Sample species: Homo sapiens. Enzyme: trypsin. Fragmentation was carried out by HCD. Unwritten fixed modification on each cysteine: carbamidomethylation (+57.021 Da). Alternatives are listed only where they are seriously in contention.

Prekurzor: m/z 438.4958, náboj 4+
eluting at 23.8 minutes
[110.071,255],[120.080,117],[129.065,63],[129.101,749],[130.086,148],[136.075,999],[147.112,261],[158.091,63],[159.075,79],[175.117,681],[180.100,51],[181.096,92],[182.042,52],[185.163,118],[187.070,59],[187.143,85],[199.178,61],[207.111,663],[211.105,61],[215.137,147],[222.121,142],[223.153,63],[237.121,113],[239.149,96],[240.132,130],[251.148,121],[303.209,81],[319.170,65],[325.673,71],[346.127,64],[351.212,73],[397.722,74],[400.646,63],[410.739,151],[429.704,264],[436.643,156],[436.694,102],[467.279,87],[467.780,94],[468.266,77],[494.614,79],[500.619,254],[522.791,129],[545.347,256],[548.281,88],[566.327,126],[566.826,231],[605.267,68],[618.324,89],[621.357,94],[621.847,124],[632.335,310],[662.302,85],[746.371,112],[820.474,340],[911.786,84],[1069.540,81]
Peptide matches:
- AYQKQPTIFQNKKR with an M+1 precursor (0.90)
Mods: none | Molecular formula: C79H128N24O21 | Monoisotopic mass: 1748.9686 Da | Matched intensity: 47% | Protein match: Small ribosomal subunit protein uS17 (RPS11, P62280) | Precursor neutral mass: 1749.954 Da (M+1 peak) | Order taken from the database: A1-Q5, P6-T7, F9-Q10, N11-K12
Peaks accounted for:
175.12	y1
303.21	y2
545.35	y4
820.47	y6
410.74	y6^2
467.28	y7^2
566.33	y9^2
158.09	y1-17
621.36	y10-18^2
621.85	y10-17^2
207.11	a2
187.14	int. TI-28
215.14	int. TI
548.28	int. YQKQ
120.08	immonium F
136.08	immonium Y
467.78	y7^2 isotope
566.83	y9^2 isotope